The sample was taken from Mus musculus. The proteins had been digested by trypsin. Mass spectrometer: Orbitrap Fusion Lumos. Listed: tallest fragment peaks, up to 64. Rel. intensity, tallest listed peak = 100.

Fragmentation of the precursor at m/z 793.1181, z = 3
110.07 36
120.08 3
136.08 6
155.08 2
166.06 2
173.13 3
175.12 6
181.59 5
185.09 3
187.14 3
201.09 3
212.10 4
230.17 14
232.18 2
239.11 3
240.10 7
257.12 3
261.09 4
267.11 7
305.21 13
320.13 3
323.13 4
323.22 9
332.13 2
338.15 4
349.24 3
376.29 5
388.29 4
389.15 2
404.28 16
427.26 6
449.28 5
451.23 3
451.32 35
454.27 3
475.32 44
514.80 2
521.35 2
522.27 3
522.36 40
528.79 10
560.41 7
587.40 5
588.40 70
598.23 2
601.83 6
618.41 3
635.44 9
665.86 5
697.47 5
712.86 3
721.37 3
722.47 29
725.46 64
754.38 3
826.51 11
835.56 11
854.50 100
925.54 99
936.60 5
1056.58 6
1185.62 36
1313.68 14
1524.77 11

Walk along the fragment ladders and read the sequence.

Charge 3+ and m/z 793.1181 put the neutral mass of the precursor at 2376.332 Da.

y series from the C-terminal end, starting value H2O + H+ (19.018):
y1 451.32: +432.30 = K(+304.21)
y2 522.36: +71.04 = A
y3 635.44: +113.08 = L/I
y4 722.47: +87.03 = S
y5 835.56: +113.09 = L/I
y6 936.60: +101.04 = T
MH+ minus the last y ion: 1440.74 = residues not identified by this step

b series, N-terminal residue first, counted from a proton (1.007):
b1 404.28: +403.27 = V with the terminal +304.21
b2 475.32: +71.04 = A
b3 588.40: +113.08 = L/I
b4 725.46: +137.06 = H
b5 854.50: +129.04 = E
b6 925.54: +71.04 = A
b7 1056.58: +131.04 = M
b8 1185.62: +129.04 = E
b9 1313.68: +128.06 = Q

From b 1313.68, y 936.60 and the neutral mass: 128.07 = Q

The sequence assigned to this spectrum is [TMTpro]-VAIHEAMEQQTISIAK[TMTpro], and its computed mass is 2376.333 Da. The mass differences alone cannot distinguish L from I.

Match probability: 99%
Peak identities: [(110.07, "immonium H"), (201.09, "internal EA"), (239.11, "internal HE-CO"), (257.12, "internal QQ"), (261.09, "internal ME"), (267.11, "internal HE"), (305.21, "cleaved tag"), (320.13, "internal HEA-H2O"), (332.13, "internal EAM"), (338.15, "internal HEA"), (376.29, "a1"), (389.15, "internal MEQ"), (404.28, "b1"), (451.23, "internal AIHE"), (451.32, "y1"), (454.27, "b6-H2O++"), (475.32, "b2"), (522.36, "y2"), (528.79, "b7++"), (560.41, "a3"), (588.40, "b3"), (618.41, "y3-NH3"), (635.44, "y3"), (697.47, "a4"), (712.86, "b10-NH3++"), (721.37, "b10++"), (722.47, "y4"), (725.46, "b4"), (826.51, "a5"), (835.56, "y5"), (854.50, "b5"), (925.54, "b6"), (936.60, "y6"), (1056.58, "b7"), (1185.62, "b8"), (1313.68, "b9"), (1524.77, "b11-H2O")]